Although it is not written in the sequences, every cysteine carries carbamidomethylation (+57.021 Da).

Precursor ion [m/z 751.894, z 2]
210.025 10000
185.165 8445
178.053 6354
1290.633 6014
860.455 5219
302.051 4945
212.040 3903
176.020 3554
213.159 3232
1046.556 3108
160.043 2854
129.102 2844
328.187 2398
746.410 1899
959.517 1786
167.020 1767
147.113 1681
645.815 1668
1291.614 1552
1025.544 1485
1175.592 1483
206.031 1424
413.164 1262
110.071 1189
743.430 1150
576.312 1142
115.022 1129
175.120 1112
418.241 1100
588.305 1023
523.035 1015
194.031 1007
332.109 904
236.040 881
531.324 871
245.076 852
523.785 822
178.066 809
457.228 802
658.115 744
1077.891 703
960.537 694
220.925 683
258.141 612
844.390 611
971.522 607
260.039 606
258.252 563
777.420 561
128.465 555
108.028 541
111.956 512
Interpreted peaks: 147.113 is y1 +K | 418.241 is y3 +RD | 531.324 is y4 +L | 746.410 is y6 +SQ | 860.455 is y7 +N | 959.517 is y8 +V | 1046.556 is y9 +S | 523.785 is y9++ | 1175.592 is y10 +E | 588.305 is y10++ | 1290.633 is y11 +D | 645.815 is y11++ | 213.159 is b2 +LV | 328.187 is b3 +D | 457.228 is b4 +E | 844.390 is b8 | 129.102 is y1-H2O | 185.165 is a2 | 245.076 is internal-DE | 332.109 is internal-DES
Putative peptide: LVDESVNSQLRDK
Match probability: 0.99
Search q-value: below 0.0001
Order not fixed by the main ion series: L1-V2, R11-D12

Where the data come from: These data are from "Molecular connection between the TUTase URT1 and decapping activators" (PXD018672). The sample comes from Arabidopsis thaliana. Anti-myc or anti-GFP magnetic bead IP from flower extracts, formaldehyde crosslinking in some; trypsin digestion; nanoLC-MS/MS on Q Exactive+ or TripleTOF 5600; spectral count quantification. The proteins had been digested by trypsin.